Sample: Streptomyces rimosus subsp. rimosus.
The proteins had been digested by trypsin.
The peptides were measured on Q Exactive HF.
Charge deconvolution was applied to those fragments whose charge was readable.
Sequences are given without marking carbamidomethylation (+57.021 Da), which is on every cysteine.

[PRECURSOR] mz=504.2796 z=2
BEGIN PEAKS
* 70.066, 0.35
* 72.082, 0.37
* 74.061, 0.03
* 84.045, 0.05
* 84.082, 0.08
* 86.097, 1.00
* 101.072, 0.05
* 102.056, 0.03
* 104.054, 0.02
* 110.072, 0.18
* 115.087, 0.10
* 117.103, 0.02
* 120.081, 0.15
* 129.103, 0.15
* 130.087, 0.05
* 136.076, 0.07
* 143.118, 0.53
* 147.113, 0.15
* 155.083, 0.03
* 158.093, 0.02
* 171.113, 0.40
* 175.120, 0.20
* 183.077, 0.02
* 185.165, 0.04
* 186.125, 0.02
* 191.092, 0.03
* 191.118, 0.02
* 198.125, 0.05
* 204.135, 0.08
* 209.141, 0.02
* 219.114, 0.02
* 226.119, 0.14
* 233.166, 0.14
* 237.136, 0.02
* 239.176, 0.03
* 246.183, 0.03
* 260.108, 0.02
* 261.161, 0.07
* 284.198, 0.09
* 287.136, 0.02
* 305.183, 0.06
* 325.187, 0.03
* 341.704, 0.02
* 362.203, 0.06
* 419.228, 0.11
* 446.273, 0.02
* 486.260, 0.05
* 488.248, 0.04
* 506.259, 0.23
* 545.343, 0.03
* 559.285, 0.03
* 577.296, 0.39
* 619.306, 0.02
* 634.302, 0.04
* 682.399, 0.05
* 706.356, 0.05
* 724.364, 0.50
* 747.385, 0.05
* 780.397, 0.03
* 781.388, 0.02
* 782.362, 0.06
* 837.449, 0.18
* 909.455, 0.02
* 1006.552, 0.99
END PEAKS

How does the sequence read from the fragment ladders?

Precursor record: m/z 504.2796 | charge 2+ | neutral mass 1006.545 Da.

From a start of water plus a proton (19.018), the y ions read from the C-terminal end:
y1 147.113: +128.095 = K
y2 204.135: +57.022 = G
y3 305.183: +101.048 = T
y4 362.203: +57.020 = G
y5 419.228: +57.025 = G
y6 506.259: +87.031 = S
y7 577.296: +71.037 = A
y8 724.364: +147.068 = F
y9 837.449: +113.085 = L/I
Intact peptide (MH+) less the final y ion: 170.10 = a gap consistent with A + V, or G + L/I

The b-ion series, read from the N-terminus, with a start of 1.007 (one proton):
b2 171.113: +170.106 = a gap consistent with A + V, or G + L/I
b3 284.198: +113.085 = L/I

From these steps alone: [170.106 Da]LFASGGTGK. Read L as L or I.

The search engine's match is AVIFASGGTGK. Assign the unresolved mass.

170.106 = AV (calculated 170.106)
Calculated mass 1006.545 Da; observed 1006.545 Da.

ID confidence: 0.99
Peak labels:
- imm V, 72.082
- imm T, 74.061
- imm K-NH3, 84.082
- imm L/I, 86.097
- imm F, 120.081
- y1-H2O, 129.103
- y1-NH3, 130.087
- a2, 143.118
- y1, 147.113
- b2, 171.113
- y2-H2O, 186.125
- int. FA-CO, 191.118
- y2, 204.135
- int. FA, 219.114
- int. IF-CO, 233.166
- int. IF, 261.161
- b3, 284.198
- y3, 305.183
- y4, 362.203
- y5, 419.228
- y6-H2O, 488.248
- y6, 506.259
- y7-H2O, 559.285
- y7, 577.296
- y8-H2O, 706.356
- y8, 724.364
- y9, 837.449